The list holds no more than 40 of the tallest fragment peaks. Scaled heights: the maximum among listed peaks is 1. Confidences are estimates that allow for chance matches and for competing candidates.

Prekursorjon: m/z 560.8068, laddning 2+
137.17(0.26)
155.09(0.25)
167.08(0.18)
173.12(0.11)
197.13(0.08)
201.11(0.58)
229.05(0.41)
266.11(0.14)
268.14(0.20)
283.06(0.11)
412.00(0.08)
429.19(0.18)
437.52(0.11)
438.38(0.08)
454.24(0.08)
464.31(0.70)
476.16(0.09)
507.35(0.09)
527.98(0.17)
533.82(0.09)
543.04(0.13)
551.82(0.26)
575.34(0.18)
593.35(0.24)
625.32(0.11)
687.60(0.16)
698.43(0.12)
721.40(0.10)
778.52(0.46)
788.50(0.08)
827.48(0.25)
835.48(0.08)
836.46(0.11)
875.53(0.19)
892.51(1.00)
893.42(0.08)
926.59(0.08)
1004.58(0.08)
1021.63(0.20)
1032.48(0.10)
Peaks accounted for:
mz,ion
892.51,y8
464.31,y4
201.11,a2
778.52,y7
229.05,b2
551.82,precursor-H2O²⁺
137.17,y1-H2O
155.09,y1
593.35,y5
1021.63,y9
268.14,y2
875.53,y8-NH3
575.34,y5-H2O
721.40,y6
893.42,y8 iso1
835.48,b8-H2O
1004.58,y9-NH3
Sequences that fit:
  VENGQEPVIK(+8) (very high, 99%)
PTMs: a heavy SILAC label on K10
Chemical formula: C42[13C]6H81N11[15N]2O17
Monoisotopic mass: 1119.6015 Da
Precursor error: -2.2 ppm
Share of listed intensity explained: 66%
Protein: Double-stranded RNA-specific adenosine deaminase (ADAR, P55265)

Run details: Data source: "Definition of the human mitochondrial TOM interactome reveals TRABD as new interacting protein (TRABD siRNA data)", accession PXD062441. The sample derives from Homo sapiens. Sample details: strain: HEK293 Flp-In T-REx; material: whole cell lysate; medium: SILAC DMEM high glucose with 10% dialyzed FBS; time: 72 h after siRNA transfection; silac mix: TRABD siRNA versus non-targeting siRNA. Proteins were proteolysed with trypsin. Instrument: Orbitrap Ascend; fragmentation: HCD. The fragment scans are low resolution (about ±0.5 m/z).